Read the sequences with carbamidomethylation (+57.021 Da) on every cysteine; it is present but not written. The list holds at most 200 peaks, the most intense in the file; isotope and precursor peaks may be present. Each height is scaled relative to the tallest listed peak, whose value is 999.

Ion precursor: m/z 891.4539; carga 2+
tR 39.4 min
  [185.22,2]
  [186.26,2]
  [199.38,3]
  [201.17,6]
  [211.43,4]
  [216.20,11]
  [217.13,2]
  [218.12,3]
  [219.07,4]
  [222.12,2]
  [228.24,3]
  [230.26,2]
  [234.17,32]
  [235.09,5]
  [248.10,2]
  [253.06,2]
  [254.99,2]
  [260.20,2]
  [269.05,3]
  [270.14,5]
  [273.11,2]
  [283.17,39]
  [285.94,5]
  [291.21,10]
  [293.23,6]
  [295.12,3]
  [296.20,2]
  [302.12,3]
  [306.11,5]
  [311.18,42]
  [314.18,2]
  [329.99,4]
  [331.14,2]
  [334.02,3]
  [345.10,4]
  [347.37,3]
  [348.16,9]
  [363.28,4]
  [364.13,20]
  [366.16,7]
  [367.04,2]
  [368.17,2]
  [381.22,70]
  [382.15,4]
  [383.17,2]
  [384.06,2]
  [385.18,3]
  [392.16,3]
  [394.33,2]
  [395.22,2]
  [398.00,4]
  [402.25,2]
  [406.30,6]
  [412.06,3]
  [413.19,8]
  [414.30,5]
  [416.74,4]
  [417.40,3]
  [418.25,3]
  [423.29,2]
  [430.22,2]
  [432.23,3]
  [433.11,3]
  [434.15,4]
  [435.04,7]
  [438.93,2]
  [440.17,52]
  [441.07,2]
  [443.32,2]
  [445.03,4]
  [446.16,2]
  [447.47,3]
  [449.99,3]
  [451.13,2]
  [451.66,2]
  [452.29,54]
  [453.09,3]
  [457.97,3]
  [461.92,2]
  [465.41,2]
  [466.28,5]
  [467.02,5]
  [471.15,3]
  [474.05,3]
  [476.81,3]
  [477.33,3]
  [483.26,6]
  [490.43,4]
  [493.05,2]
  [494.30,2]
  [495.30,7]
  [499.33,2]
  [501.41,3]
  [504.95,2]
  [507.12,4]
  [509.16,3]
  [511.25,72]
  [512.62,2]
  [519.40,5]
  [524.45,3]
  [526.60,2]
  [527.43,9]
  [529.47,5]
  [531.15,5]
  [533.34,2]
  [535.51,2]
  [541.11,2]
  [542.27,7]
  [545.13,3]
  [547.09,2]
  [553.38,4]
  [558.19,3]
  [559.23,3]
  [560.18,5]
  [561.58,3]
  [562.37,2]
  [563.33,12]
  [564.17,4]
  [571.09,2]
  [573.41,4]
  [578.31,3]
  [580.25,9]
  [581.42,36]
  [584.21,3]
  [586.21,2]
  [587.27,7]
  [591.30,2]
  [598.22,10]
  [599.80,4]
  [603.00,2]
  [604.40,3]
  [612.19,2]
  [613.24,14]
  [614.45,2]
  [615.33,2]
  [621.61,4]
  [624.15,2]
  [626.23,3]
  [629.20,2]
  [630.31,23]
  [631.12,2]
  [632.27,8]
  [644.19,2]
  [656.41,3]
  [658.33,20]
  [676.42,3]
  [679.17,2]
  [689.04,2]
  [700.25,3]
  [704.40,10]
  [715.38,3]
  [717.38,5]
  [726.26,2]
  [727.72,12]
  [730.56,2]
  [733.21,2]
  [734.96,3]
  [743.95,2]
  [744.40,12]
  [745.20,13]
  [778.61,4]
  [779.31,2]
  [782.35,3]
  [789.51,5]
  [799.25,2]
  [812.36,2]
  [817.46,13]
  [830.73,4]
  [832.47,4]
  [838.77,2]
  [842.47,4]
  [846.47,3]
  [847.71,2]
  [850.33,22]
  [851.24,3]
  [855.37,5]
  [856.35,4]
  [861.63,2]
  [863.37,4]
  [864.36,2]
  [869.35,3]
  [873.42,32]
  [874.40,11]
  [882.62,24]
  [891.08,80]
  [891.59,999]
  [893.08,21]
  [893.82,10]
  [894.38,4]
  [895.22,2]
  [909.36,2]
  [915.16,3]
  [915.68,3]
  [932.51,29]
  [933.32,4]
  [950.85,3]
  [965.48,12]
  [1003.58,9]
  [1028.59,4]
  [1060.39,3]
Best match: RVYATILN[+0.9840]AGTNTDGSK
Conf.: 99%
Formula: C75H124N22O28
Monoisotopic mass: 1780.8955 Da
Mass error: -1.3 ppm
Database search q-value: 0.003
Protein match: Fatty acid synthase (Fasn, P19096)
Location: 241-257
Organism: Mus musculus
Ions assigned: {"216.20": "y2-H2O", "234.17": "y2", "291.21": "y3", "402.25": "b3-NH3", "406.30": "y4", "483.26": "y10 2+", "563.33": "a5", "581.42": "b11 2+", "591.30": "b5", "676.42": "a6", "704.40": "b6", "779.31": "y8", "789.51": "a7", "817.46": "b7", "850.33": "y9", "851.24": "y9 M+1", "882.62": "precursor-H2O 2+", "932.51": "b8", "933.32": "b8 M+1", "965.48": "y10", "1003.58": "b9"}

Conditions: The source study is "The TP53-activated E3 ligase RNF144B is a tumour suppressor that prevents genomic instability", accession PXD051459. The sample was sourced from Mus musculus. Sample conditions: material: oncogene-expressing (E1A, HRas G12V) mouse embryonic fibroblasts; genotype: Rnf144b knockdown (shRNA); medium: DMEM with 10% FBS. Protease for the digest: trypsin. Peptides were fragmented with HCD and the spectra were recorded on Orbitrap Eclipse. MS2 resolution: low (0.5 m/z tolerance).